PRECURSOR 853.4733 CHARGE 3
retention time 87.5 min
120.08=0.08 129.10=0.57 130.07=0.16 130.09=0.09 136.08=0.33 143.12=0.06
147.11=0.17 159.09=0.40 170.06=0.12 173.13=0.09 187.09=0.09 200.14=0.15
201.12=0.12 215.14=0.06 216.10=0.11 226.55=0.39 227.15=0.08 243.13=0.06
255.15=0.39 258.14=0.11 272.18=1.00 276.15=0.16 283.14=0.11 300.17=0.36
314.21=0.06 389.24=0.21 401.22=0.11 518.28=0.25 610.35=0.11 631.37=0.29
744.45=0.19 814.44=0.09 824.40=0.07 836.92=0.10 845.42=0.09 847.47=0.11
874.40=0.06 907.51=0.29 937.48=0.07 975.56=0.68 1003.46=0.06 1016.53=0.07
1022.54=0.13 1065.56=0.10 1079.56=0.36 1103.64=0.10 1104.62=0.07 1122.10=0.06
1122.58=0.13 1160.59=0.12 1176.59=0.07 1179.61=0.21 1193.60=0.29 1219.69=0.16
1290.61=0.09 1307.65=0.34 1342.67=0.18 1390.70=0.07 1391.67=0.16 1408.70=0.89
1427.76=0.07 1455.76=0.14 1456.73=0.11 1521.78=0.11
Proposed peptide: FLERYDLLEYLKPGIELYRK (high, 90%)
Mods: none
Monoisotopic mass: 2557.3944 Da
Error: +1.4 ppm
Share of listed intensity explained: 23%
From protein: Transcriptional regulator with HTH domain and aminotransferase domain (Ferpe_0343, H9UAE1)
Protein positions: 289-308
Species: Fervidobacterium pennivorans
Residues whose order the peaks leave open: F1-D6, L8-E9, P13-R19
Fragment assignments: 147.11 (y(1)), 975.56 (y(8)), 824.40 (b(6)), 937.48 (b(7)), 1179.61 (b(9)), 1342.67 (b(10)), 1455.76 (b(11)), 129.10 (y(1)-H2O), 130.09 (y(1)-NH3), 1427.76 (a(11)), 847.47 (precursor-H2O+++), 120.08 (immonium F), 136.08 (immonium Y)
Looks chimeric with: WLTNNGDYLLELEK/2 at m/z 854.43, with 276.15 (y(2)), 300.17 (b(2)), 389.24 (y(3)), 401.22 (b(3)), 518.28 (y(4)), 631.37 (y(5)), 907.51 (y(7)), 1022.54 (y(8)), 1079.56 (y(9)), 1193.60 (y(10)), 1307.65 (y(11)), 1408.70 (y(12)), 1521.78 (y(13))

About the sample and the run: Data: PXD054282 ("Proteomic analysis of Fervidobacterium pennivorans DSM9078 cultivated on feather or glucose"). Origin (species): Fervidobacterium pennivorans DSM 9078. Experimental condition: strain: DSM 9078; genome: CP003260. Peptides were generated by digestion with trypsin. Analysis was carried out on Orbitrap Exploris 480.